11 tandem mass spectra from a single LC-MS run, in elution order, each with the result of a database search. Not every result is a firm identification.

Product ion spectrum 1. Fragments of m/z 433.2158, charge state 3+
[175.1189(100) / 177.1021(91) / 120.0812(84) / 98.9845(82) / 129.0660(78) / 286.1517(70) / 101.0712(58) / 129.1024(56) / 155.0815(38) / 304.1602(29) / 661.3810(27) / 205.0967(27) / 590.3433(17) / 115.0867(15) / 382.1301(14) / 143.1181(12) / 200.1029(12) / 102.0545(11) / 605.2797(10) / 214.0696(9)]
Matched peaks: nothing assigned
Top candidate: none found

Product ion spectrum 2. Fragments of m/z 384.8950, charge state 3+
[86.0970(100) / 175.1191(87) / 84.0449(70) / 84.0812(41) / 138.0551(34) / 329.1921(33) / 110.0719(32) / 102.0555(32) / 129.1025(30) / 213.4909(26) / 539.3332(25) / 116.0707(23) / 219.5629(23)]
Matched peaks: y1 +R at 175.1191 | imm(H) at 110.0719
Top candidate: TTHVGRVRAR, 45% / anything else, 55%

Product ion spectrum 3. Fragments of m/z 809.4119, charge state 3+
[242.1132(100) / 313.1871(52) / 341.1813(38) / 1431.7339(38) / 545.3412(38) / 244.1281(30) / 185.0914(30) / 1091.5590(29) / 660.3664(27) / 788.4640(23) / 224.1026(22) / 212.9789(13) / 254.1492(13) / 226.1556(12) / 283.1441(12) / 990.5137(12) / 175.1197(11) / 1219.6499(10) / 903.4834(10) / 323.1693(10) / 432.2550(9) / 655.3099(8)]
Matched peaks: nothing assigned
Top candidate: unknown

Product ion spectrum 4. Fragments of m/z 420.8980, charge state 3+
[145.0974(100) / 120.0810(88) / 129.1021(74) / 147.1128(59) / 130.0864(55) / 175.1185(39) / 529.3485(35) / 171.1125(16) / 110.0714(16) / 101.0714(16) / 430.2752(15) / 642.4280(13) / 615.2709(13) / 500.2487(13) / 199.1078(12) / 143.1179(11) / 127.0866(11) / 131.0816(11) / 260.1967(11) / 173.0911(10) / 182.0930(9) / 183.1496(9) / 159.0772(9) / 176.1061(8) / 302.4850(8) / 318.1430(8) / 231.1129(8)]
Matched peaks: nothing assigned
Top candidate: none found

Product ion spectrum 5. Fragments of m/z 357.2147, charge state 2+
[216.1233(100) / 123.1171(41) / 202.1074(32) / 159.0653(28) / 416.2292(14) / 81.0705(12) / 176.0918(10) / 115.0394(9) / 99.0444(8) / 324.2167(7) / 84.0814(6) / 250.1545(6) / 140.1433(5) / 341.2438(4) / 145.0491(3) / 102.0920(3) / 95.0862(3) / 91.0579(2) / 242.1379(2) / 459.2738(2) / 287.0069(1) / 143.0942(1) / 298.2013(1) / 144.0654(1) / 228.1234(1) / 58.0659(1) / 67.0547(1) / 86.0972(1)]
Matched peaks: nothing assigned
Top candidate: unknown

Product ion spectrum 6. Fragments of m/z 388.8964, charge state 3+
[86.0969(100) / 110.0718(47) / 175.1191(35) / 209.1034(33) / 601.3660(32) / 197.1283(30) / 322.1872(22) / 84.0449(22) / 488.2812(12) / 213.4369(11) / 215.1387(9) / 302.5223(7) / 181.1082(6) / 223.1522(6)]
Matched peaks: y1 +R at 175.1191 | y4 +VVD at 488.2812 | y5 +L at 601.3660 | a2 at 215.1387 | int. AH-28 at 181.1082 | int. AH at 209.1034 | int. LAH at 322.1872 | imm(E-18) at 84.0449 | imm(L/I) at 86.0969 | imm(H) at 110.0718
Top candidate: ELLAHLVVDR, 85% / anything else, 15%

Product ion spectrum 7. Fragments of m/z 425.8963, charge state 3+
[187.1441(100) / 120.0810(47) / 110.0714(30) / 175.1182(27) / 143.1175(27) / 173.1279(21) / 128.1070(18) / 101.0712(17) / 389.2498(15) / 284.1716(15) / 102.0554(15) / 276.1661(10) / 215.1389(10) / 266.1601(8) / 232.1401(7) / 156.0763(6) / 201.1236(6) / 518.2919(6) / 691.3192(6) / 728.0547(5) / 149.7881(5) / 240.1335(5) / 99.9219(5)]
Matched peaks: nothing assigned
Top candidate: no reliable match

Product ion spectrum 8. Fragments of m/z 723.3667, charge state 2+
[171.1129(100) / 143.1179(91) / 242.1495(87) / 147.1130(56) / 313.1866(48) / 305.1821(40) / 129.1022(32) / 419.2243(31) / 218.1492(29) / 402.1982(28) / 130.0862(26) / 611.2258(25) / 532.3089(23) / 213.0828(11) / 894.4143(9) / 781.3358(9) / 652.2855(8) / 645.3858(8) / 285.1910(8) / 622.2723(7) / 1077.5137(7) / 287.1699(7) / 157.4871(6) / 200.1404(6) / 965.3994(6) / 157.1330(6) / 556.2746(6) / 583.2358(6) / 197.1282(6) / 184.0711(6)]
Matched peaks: nothing assigned
Top candidate: none found

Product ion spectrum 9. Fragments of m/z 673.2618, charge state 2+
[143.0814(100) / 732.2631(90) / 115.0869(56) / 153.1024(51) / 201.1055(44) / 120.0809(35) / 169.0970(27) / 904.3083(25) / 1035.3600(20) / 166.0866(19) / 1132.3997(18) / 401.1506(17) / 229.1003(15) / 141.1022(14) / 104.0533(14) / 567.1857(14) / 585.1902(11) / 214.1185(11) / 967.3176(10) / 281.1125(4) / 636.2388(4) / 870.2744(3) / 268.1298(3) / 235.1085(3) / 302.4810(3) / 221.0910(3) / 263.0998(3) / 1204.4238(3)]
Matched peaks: nothing assigned
Top candidate: unknown

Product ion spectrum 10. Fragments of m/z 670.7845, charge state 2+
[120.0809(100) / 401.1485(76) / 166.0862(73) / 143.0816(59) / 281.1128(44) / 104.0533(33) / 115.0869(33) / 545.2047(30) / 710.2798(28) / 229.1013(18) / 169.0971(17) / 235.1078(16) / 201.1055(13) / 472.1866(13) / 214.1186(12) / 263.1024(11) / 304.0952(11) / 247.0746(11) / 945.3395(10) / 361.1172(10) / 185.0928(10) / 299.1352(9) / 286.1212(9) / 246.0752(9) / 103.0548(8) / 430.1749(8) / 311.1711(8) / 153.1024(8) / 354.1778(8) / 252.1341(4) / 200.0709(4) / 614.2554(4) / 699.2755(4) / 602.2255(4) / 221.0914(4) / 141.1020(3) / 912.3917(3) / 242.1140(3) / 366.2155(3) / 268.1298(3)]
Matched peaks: nothing assigned
Top candidate: unassigned

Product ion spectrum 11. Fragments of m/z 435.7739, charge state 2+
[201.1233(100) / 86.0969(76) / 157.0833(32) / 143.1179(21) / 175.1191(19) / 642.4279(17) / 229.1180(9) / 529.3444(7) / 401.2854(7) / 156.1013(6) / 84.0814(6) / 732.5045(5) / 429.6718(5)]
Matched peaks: y1 +R at 175.1191 | y3 +LL at 401.2854 | y4 +Q at 529.3444 | y5 +L at 642.4279 | b2 +DI at 229.1180 | a2 at 201.1233 | imm(L/I) at 86.0969
Top candidate: DILQLLR, 45% / EVLQLLR, 35% / anything else, 20%
The fragments do not clearly separate these candidates.

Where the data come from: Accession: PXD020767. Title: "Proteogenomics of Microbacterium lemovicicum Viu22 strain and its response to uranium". This one is from Microbacterium sp. LEw-1055. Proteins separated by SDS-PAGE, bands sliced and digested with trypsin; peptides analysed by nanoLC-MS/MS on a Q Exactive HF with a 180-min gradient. Experimental condition: strain: Viu22. The protein sample was treated with trypsin for digestion. Recorded on Q Exactive HF.